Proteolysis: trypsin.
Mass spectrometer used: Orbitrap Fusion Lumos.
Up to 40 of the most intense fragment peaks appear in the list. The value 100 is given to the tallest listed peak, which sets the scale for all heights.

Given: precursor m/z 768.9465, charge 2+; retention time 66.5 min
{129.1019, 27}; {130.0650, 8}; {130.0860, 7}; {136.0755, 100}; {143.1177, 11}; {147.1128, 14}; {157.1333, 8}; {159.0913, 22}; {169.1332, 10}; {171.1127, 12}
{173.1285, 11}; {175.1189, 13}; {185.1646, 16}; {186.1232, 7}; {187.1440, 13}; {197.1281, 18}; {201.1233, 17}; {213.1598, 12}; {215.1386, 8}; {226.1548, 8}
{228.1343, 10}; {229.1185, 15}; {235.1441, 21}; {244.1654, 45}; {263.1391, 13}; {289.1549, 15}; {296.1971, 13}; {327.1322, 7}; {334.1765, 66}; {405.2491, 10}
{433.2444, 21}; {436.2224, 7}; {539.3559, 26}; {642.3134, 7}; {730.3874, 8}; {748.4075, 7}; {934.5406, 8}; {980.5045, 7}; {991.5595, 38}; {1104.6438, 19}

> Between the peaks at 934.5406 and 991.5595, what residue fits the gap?
The interval measures 57.0189 and matches glycine (G), residue mass 57.0215.

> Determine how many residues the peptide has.
Number of residues: 14.

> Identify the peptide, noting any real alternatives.
GIYVIGFTFPVVPK - 99%

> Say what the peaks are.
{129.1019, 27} [y1-H2O]; {130.0650, 8} [none]; {130.0860, 7} [y1-NH3]; {136.0755, 100} [immonium Y]; {143.1177, 11} [a2]; {147.1128, 14} [y1]; {157.1333, 8} [none]; {159.0913, 22} [none]; {169.1332, 10} [int PV-CO]; {171.1127, 12} [b2]
{173.1285, 11} [none]; {175.1189, 13} [none]; {185.1646, 16} [int VI-CO]; {186.1232, 7} [none]; {187.1440, 13} [none]; {197.1281, 18} [int PV]; {201.1233, 17} [none]; {213.1598, 12} [int VI]; {215.1386, 8} [none]; {226.1548, 8} [y2-H2O]
{228.1343, 10} [none]; {229.1185, 15} [none]; {235.1441, 21} [int YV-CO]; {244.1654, 45} [y2]; {263.1391, 13} [int YV]; {289.1549, 15} [none]; {296.1971, 13} [int PVV]; {327.1322, 7} [none]; {334.1765, 66} [b3]; {405.2491, 10} [a4]
{433.2444, 21} [b4]; {436.2224, 7} [none]; {539.3559, 26} [y5]; {642.3134, 7} [none]; {730.3874, 8} [none]; {748.4075, 7} [none]; {934.5406, 8} [y8]; {980.5045, 7} [none]; {991.5595, 38} [y9]; {1104.6438, 19} [y10]

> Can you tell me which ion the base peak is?
m/z 136.0755 corresponds to immonium Y, i.e. the immonium ion of tyrosine.

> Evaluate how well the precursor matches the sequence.
The calculated m/z comes out at 768.9449, for an error of +2.1 ppm.

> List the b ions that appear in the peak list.
b2, b3 and b4.

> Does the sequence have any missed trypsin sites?
It has none.